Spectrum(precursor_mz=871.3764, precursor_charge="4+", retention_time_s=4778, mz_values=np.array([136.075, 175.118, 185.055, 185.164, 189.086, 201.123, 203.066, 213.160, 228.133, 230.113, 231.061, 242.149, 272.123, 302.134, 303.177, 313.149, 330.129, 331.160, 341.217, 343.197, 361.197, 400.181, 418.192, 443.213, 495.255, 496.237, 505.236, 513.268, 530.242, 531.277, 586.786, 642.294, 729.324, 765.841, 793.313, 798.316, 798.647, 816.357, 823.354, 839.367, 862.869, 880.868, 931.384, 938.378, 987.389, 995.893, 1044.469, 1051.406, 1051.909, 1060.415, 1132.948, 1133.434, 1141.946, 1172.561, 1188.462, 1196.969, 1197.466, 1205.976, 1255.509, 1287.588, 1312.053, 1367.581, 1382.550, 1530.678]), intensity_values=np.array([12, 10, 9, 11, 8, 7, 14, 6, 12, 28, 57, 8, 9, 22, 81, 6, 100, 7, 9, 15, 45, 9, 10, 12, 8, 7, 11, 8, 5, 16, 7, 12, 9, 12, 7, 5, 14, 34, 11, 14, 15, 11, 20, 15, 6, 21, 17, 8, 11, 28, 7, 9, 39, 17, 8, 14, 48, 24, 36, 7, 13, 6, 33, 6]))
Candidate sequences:
1) DDVISTTQLVQYEDDDDNEDKLDSSHSDQR (99%)
Modifications: none; Formula: C140H216N40O64; Bonds covered: 24 of 29; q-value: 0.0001; Measured neutral mass: 3481.476 Da; Order not shown by the fragments: T6-Q8, N18-E19, S27-D28
Peak assignments: 136.075 immonium Y, 175.118 y1, 185.164 internal-VI-CO, 189.086 internal-ST, 201.123 internal-IS, 203.066 a2, 213.160 internal-VI, 228.133 internal-VQ, 230.113 internal-TQ, 231.061 b2, 242.149 internal-QL, 302.134 a3, 303.177 y2, 313.149 internal-TTQ-H2O, 330.129 b3, 331.160 internal-TTQ, 341.217 internal-QLV, 343.197 internal-TQL, 418.192 internal-STTQ, 443.213 b4, 505.236 y4, 530.242 b5, 586.786 y10++, 642.294 y5, 729.324 y6, 765.841 y13++, 816.357 y7, 823.354 y14++, 880.868 y15++, 931.384 y8, 938.378 y16++, 987.389 y17-NH3++, 995.893 y17++, 1044.469 y9, 1051.406 y18-H2O++, 1051.909 y18-NH3++, 1060.415 y18++, 1132.948 y19-H2O++, 1133.434 y19-NH3++, 1141.946 y19++, 1172.561 y10, 1196.969 y20-H2O++, 1197.466 y20-NH3++, 1205.976 y20++, 1255.509 y21++, 1287.588 y11, 1312.053 y22++, 1530.678 y13

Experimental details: The sample derives from Marchantia polymorpha. The sample was digested using trypsin. Run on Orbitrap Exploris 480, fragmented with HCD.